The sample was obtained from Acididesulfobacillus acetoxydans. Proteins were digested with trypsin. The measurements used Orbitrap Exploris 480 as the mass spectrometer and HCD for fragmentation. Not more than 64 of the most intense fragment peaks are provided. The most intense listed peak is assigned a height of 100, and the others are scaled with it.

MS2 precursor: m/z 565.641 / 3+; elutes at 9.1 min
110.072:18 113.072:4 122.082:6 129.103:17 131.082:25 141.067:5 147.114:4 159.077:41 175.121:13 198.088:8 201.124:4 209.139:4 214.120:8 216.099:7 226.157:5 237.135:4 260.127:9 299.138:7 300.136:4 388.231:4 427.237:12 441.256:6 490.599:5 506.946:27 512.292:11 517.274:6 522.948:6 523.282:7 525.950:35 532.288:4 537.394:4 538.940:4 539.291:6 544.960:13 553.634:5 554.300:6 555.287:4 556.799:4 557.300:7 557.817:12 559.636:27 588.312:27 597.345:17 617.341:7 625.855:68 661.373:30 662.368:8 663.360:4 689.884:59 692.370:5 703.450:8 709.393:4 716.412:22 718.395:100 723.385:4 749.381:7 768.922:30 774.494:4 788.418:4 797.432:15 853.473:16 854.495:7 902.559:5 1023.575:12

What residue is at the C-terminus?
Arginine, written R.

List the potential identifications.
TGTGGAGGLGLHKAENVR
Match probability: 99%

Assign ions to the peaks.
175.121 y1+, 388.231 y3+, 517.274 y4+, 588.312 y5+, 716.412 y6+, 853.473 y7+, 427.237 y7++, 1023.575 y9+, 512.292 y9++, 597.345 y11++, 625.855 y12++, 661.373 y13++, 689.884 y14++, 718.395 y15++, 768.922 y16++, 797.432 y17++, 159.077 b2+, 260.127 b3+, 554.300 b13++, 617.341 y12-NH3++, 709.393 y15-H2O++, 788.418 y17-H2O++, 141.067 b2-H2O+, 299.138 b4-H2O+, 131.082 a2+, 559.636 precursor-H2O+++, 198.088 int(GTG-H2O), 214.120 int(NV), 216.099 int(GTG), 110.072 immonium H

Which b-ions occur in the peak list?
b2, b3 and b13.

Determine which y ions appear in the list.
y1, y3, y4, y5, y6, y7, y9, y11, y12, y13, y14, y15, y16 and y17.

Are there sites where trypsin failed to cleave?
1 missed: after K13.